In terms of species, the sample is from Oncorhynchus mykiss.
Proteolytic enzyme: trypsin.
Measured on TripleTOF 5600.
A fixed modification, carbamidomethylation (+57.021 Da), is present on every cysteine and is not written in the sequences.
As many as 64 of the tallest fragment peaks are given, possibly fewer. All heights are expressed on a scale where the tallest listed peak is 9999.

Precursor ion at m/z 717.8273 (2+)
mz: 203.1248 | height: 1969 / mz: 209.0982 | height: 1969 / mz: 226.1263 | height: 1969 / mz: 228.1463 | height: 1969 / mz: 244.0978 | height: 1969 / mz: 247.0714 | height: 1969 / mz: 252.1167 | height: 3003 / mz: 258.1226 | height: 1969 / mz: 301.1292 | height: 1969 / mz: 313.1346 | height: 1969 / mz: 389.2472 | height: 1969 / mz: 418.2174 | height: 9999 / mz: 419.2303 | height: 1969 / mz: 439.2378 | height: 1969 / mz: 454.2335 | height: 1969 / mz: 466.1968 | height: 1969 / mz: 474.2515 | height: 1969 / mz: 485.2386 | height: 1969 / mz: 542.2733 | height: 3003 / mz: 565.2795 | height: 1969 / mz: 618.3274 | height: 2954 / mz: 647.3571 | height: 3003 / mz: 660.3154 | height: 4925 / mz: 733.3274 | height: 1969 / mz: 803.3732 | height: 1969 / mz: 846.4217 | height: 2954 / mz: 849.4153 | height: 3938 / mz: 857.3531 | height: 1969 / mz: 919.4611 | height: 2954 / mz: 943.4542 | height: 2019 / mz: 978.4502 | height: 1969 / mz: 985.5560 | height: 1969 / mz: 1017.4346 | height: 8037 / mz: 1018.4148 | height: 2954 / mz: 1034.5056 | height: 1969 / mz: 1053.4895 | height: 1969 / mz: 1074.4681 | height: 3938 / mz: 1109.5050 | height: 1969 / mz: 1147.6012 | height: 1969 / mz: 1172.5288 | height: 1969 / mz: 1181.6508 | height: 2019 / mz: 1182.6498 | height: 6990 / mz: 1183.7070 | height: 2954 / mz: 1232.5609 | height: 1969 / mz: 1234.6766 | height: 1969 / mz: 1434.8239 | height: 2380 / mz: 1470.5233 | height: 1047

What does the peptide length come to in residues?
The peptide is 12 residues long.

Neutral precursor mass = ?
The neutral mass is 1433.640 Da, from (m/z − 1.00728) × 2.

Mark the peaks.
y3 = 418.22; y6 = 733.33; y7 = 846.42; y11++ = 660.32; b2 = 247.07; b9 = 1017.43; b10 = 1074.47

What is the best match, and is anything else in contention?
{"DMADRLAEDGWR": 0.99}